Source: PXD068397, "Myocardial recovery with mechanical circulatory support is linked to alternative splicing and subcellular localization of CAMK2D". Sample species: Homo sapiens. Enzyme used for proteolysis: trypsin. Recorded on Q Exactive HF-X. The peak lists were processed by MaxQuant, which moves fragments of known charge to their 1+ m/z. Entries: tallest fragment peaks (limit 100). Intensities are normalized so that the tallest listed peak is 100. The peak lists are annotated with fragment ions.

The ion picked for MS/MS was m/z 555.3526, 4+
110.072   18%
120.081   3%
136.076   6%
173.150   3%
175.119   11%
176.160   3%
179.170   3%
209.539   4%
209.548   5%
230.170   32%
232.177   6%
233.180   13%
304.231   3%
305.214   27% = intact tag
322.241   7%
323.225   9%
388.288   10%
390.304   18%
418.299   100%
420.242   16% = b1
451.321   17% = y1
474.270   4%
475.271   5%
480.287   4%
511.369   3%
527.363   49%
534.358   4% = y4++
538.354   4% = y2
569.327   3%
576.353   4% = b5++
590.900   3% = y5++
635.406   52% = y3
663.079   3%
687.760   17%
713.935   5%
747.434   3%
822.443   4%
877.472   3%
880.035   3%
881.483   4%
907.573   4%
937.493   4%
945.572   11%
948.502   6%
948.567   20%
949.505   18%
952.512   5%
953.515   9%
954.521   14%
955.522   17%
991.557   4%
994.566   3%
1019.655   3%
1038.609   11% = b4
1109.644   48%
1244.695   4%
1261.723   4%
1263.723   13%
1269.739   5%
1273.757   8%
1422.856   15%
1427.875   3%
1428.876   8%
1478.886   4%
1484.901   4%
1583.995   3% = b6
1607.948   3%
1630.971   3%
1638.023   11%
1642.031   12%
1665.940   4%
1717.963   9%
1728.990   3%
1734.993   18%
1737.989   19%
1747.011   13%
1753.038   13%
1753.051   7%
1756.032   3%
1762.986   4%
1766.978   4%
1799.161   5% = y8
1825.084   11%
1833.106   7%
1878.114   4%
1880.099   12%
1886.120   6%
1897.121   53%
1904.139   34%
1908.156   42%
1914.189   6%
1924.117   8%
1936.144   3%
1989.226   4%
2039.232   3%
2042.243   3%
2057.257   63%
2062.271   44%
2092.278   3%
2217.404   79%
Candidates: {"[TMTpro]-DGK[TMTpro]EIK[TMTpro]PSK[TMTpro]": "90%"}
PTMs: a TMTpro tag on the N-terminus, a TMTpro tag on K3, a TMTpro tag on K6 and a TMTpro tag on K9; Calculated monoisotopic mass: 2217.3839 Da; Precursor error: -1.2 ppm; Share of listed intensity explained: 12%; Bonds covered: 6 of 8; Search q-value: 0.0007; Measured neutral mass: 2217.381 Da; Residues whose order the peaks leave open: G2-E4